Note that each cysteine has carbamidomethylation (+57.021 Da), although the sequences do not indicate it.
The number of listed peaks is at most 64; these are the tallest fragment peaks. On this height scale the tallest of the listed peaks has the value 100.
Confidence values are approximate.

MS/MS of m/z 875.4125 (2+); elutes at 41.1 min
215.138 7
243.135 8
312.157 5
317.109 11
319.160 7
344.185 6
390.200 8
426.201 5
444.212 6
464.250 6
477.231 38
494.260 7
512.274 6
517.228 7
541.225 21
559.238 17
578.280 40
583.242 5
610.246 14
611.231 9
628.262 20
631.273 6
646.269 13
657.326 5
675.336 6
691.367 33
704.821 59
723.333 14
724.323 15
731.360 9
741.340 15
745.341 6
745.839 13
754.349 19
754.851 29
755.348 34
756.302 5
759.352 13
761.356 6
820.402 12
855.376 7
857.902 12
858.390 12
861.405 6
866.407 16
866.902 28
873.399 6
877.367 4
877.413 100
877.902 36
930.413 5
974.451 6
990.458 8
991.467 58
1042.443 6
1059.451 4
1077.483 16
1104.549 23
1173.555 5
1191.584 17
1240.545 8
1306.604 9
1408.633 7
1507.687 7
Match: EISNDSLNGELTSAGDK
Confidence: confident
Also possible: nothing close
Mods: none; Chemical formula: C70H116N20O32; Calculated monoisotopic mass: 1748.8065 Da; Bond coverage: 12 of 16; Stretches of unproven order: E1-I2, S3-N4, G15-K17
Matched peaks: y9 (877.413), y10 (991.467), y6 (578.280), y5 (477.231), y15^2+ 2nd isotope (755.348), y7 (691.367), y15^2+ isotope (754.851), p-17^2+ (866.902), y11 (1104.549), b5-18 (541.225), b6-18 (628.262), y15^2+ (754.349), y12 (1191.584), b5 (559.238), p-18^2+ (866.407), b7-18 (741.340), b6 (646.269), y15-17^2+ (745.839), b7 (759.352), y8 (820.402), internal SND (317.109), a7 (731.360), y13 (1306.604), y4 (390.200), b2 (243.135), y3 (319.160), b8-18 (855.376), y15 (1507.687), a2 (215.138), y10-17 (974.451), b8 (873.399), b4 (444.212), b10-17 (1042.443), internal ELT (344.185), y15-18^2+ (745.341), b3-18 (312.157), b9 (930.413), y12-18 (1173.555), b4-18 (426.201), b10 (1059.451)

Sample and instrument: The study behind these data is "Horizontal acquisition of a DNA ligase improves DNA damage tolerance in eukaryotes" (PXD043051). Origin (species): Adineta vaga. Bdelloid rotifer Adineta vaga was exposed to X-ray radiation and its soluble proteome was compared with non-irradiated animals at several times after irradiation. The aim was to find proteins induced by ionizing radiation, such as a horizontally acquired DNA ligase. Digestion enzyme: trypsin. MS used: timsTOF Pro.